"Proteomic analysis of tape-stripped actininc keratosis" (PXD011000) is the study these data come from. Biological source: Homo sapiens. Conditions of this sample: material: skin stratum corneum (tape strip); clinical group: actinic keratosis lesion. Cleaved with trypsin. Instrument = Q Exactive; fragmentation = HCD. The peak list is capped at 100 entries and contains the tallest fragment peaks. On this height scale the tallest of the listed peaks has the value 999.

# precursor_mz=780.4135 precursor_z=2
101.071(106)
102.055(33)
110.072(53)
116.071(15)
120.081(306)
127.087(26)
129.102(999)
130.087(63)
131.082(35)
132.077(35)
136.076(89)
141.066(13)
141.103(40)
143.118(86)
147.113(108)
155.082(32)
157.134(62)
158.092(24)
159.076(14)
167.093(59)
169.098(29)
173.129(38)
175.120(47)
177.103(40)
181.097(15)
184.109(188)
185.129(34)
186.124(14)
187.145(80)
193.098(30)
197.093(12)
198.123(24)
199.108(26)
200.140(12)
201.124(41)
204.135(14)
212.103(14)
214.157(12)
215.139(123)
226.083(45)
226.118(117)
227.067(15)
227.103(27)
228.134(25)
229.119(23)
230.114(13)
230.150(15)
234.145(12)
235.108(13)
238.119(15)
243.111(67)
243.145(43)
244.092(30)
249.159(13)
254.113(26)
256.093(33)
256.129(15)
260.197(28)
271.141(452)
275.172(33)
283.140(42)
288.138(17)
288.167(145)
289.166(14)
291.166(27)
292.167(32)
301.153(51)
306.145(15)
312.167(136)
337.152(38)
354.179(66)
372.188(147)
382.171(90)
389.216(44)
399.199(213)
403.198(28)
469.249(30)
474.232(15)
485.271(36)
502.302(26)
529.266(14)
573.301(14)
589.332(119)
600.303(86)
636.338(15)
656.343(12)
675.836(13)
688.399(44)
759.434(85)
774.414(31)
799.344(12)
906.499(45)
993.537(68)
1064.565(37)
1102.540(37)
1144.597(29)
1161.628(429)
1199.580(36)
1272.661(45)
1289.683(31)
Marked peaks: 147.113: y1, 275.172: y3, 389.216: y4, 502.302: y5, 589.332: y6, 688.399: y7, 759.434: y8, 906.499: y9, 993.537: y10, 1064.565: y11, 1161.628: y12, 1289.683: y13, 271.141: b2, 399.199: b3, 130.087: y1-17, 200.140: y2-18, 201.124: y2-17, 372.188: y4-17, 485.271: y5-17, 1144.597: y12-17, 1272.661: y13-17, 636.338: y13-18^2+, 254.113: b2-17, 382.171: b3-17, 129.102: a1, 243.145: a2, 131.082: internal-AS-28, 141.066: internal-AS-18, 141.103: internal-PA-28, 159.076: internal-AS, 169.098: internal-PA, 198.123: internal-QP-28, 226.118: internal-QP, 228.134: internal-LN, 235.108: internal-SF, 238.119: internal-PAS-18, 243.111: internal-NQ, 256.129: internal-PAS, 306.145: internal-ASF, 403.198: internal-PASF, 474.232: internal-PASFA, 573.301: internal-PASFAV, 101.071: imm(Q), 120.081: imm(F)
Possible peptides:
* [+57.0215]-VNQPASFAVSLNGAK, probability 0.70
* something else, probability 0.30
Measured neutral mass: 1558.812 Da